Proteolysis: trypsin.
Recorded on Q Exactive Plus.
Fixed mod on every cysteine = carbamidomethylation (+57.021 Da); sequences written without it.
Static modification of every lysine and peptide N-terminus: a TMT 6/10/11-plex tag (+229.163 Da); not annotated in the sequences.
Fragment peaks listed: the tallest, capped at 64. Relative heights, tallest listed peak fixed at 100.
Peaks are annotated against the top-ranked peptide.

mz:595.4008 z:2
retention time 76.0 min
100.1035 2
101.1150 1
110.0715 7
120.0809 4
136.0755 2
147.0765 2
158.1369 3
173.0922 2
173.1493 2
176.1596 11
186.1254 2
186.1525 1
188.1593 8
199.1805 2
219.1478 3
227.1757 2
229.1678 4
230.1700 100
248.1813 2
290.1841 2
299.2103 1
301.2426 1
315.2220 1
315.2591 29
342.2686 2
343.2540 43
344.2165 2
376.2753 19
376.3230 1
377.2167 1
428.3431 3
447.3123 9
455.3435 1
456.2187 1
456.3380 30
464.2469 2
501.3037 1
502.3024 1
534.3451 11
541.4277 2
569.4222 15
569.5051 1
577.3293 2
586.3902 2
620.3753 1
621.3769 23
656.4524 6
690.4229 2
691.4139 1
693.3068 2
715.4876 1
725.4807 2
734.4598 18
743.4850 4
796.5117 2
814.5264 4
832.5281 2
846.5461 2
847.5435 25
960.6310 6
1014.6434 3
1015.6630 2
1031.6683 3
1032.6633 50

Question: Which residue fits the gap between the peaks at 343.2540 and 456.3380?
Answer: The peaks are 113.0840 apart, matching leucine or isoleucine (L/I) with residue mass 113.0841.

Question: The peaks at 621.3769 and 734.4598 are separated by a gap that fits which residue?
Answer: The observed gap, 113.0829, agrees with the residue mass of leucine or isoleucine (L/I), 113.0841.

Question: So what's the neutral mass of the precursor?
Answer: Neutral mass: 1188.787 Da; formula: (m/z − 1.00728) × 2.

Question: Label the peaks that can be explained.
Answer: y1 +K at 376.28, y2 +A at 447.31, y3 +S at 534.35, y4 +S at 621.38, y5 +L at 734.46, y6 +L at 847.54, b1 +I at 343.25, b2 +L at 456.34, b3 +L at 569.42, b4 +S at 656.45, b5 +S at 743.49, b6 +A at 814.53, b5-H2O at 725.48, b6-H2O at 796.51, a1 at 315.26, a2 at 428.34, a3 at 541.43, a5 at 715.49, prec-H2O^2+ at 586.39, int(LL-CO) at 199.18, int(LL) at 227.18, tag ion at 230.17

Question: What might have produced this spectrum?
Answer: ILLSSAK
Probability correct: 0.99
Runners-up: -